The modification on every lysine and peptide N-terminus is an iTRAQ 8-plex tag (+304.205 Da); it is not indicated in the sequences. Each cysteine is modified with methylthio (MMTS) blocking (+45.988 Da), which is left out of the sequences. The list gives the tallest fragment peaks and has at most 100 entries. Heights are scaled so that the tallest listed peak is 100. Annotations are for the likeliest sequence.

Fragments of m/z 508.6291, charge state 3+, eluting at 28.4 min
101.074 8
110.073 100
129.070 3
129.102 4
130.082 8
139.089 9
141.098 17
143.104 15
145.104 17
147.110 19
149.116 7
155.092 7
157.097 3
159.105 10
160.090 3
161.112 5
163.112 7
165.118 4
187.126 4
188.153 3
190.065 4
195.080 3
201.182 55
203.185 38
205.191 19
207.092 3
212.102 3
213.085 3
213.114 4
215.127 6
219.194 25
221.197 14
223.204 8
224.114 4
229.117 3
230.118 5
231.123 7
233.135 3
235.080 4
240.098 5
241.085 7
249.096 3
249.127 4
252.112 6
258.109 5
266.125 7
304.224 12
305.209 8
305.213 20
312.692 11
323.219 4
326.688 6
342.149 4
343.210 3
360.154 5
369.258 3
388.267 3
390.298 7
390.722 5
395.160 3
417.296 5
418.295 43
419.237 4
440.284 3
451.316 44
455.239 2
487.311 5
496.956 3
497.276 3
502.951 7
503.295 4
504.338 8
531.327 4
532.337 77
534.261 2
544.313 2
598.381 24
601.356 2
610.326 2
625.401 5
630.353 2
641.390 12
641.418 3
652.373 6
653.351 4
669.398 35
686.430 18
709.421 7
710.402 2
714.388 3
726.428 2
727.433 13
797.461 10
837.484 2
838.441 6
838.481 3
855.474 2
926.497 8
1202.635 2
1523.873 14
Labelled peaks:
y1 451.316
y2 598.381
y3 727.433
y4 855.474
b1 418.295
b2 532.337
b3 669.398
b4 797.461
b5 926.497
y3-H2O 709.421
y3-NH3 710.402
y4-H2O 837.484
y4-H2O(2+) 419.237
b3-NH3 652.373
b3-NH3(2+) 326.688
b4-NH3(2+) 390.722
b5-NH3(2+) 455.239
a1 390.298
a2 504.338
prec-NH3(3+) 502.951
prec 1523.873
int QE-H2O 240.098
int QE 258.109
int HQ 266.125
imm. H 110.073
whole tag 305.213
Best match: LNHQEFK
Estimated confidence: 0.99
Modified residues: only the fixed ones
Molecular formula: C55[13C]14H110N18[15N]2O18
Monoisotopic mass: 1522.8717 Da
Precursor error: -4.1 ppm
Matched intensity: 46%
Bond coverage: 6 of 6
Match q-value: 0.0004
Organism: Homo sapiens
Residues the ladder does not order: none

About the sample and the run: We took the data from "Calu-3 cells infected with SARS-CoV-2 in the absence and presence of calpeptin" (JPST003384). The sample originates from Homo sapiens. The sample: strain: Calu-3; material: cells. The protease used was trypsin. Spectra were acquired on TripleTOF 5600.